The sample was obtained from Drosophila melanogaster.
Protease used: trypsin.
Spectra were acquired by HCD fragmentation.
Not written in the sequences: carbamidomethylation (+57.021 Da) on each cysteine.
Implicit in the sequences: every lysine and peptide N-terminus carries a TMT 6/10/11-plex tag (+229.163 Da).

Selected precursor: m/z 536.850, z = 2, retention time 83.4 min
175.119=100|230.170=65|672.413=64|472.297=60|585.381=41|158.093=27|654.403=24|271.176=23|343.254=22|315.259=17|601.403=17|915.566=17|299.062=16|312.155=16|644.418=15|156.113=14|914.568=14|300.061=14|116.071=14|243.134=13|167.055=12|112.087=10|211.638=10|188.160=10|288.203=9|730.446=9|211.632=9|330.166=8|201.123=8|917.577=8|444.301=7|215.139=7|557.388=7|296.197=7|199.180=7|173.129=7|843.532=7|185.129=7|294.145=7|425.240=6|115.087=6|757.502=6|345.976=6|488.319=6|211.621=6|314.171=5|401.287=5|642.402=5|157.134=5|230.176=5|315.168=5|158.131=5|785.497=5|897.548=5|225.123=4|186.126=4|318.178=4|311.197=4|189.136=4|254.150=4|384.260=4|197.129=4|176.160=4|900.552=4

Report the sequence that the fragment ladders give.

With m/z 536.850 and charge 2+, the precursor has a neutral mass of 1071.685 Da.

y ladder, starting at 19.018 for water plus a proton, read from the C-terminus:
y1 175.119: +156.101 = R
y2 288.203: +113.084 = L/I
y3 401.287: +113.084 = L/I
y4 488.319: +87.032 = S
y5 601.403: +113.084 = L/I
y6 730.446: +129.043 = E
Between the last y ion and the whole peptide (MH+): 342.25 = L/I with the terminal +229.16

b series, read from the N-terminus, starting from a proton (1.007):
b1 343.254: +342.247 = L/I with the terminal +229.16
b2 472.297: +129.043 = E
b3 585.381: +113.084 = L/I
b4 672.413: +87.032 = S
b5 785.497: +113.084 = L/I
MH+ minus water minus the last b ion: 269.19 = a gap that may be L/I + R (this step gives no order)

It matches LELSILR, which is 1071.685 Da by calculation. Note that the steps do not separate L from I.

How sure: 95%
Marked peaks:
112.087 → immonium R-NH3
158.093 → y1-NH3
173.129 → int. LS-CO
175.119 → y1
201.123 → int. LS
215.139 → int. EL-CO
225.123 → int. EL-H2O
230.170 → cleaved tag
243.134 → int. EL
271.176 → y2-NH3
288.203 → y2
312.155 → int. ELS-H2O
315.259 → a1
330.166 → int. ELS
343.254 → b1
384.260 → y3-NH3
401.287 → y3
444.301 → a2
472.297 → b2
488.319 → y4
557.388 → a3
585.381 → b3
601.403 → y5
644.418 → a4
654.403 → b4-H2O
672.413 → b4
730.446 → y6
757.502 → a5
785.497 → b5